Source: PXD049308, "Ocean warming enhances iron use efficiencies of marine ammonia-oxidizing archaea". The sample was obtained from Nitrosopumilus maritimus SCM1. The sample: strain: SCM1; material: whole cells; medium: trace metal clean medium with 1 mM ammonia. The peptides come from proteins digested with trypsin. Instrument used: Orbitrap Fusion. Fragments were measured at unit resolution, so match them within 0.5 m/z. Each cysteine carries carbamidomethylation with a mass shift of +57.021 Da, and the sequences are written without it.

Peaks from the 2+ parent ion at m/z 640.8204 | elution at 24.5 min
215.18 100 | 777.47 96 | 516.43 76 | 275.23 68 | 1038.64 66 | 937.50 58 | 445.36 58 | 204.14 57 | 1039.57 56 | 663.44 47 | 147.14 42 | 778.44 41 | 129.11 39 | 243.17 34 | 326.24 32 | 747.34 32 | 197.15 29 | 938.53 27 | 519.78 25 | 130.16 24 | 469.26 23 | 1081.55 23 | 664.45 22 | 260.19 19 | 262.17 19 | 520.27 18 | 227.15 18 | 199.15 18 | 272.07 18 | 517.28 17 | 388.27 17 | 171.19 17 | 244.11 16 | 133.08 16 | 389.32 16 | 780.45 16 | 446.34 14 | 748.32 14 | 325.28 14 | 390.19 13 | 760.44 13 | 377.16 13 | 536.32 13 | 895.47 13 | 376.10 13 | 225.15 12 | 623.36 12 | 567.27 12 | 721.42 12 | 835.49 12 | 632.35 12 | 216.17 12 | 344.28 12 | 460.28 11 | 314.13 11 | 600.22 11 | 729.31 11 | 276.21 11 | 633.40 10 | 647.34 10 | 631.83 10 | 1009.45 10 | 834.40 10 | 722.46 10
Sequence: ELTCNFAGLAGK (confidence 99%)
Modifications: only the fixed ones
Molecular formula: C55H89N15O18S
Calculated mass: 1279.6231 Da
Precursor mass error: +2.5 ppm
Backbone bonds with an ion: 10 of 11
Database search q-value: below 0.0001
Order not fixed by the main ion series: E1-L2
Marked peaks:
y1-H2O+: 129.11
y1+: 147.14
y2+: 204.14
a2+: 215.18
b2-H2O+: 225.15
b2+: 243.17
y3+: 275.23
b3-H2O+: 326.24
b3+: 344.28
y4+: 388.27
y5+: 445.36
y5+ M+1: 446.34
y9++: 469.26
y6+: 516.43
y6+ M+1: 517.28
y10++: 519.78
b5-H2O+: 600.22
parent-H2O++: 631.83
y7+: 663.44
y7+ M+1: 664.45
b6-H2O+: 747.34
y8-NH3+: 760.44
y8+: 777.47
y8+ M+1: 778.44
y9+: 937.50
y9+ M+1: 938.53
y10+: 1038.64